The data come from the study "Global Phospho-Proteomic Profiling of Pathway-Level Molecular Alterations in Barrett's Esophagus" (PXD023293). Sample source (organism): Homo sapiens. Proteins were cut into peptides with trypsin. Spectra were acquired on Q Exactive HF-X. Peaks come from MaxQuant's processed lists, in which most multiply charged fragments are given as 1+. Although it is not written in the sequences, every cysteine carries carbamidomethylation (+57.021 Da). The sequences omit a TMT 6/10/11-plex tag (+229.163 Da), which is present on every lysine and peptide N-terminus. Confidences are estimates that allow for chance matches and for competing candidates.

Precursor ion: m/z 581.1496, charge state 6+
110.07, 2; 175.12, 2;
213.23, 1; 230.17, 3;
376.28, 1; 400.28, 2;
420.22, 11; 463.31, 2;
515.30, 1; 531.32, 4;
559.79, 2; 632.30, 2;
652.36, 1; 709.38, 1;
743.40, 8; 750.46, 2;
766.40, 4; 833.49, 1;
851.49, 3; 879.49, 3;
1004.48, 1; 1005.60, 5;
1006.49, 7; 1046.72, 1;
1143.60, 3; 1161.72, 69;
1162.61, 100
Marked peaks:
376.28	y1 +K
463.31	y2 +S
400.28	b2 +LG
110.07	imm H
230.17	cleaved tag
Proposed peptides:
1. LGQGAHHAAGQAGKELQNAHN(+0.98)GVNQASK (confidence 30%)
2. LGQGAHHAAGQAGKELQN(+0.98)AHNGVNQASK (confidence 5%)
3. LGQGAHHAAGQAGKELQNAHNGVN(+0.98)QASK (confidence 5%)
4. none of these (confidence 60%)
The fragments leave the site open.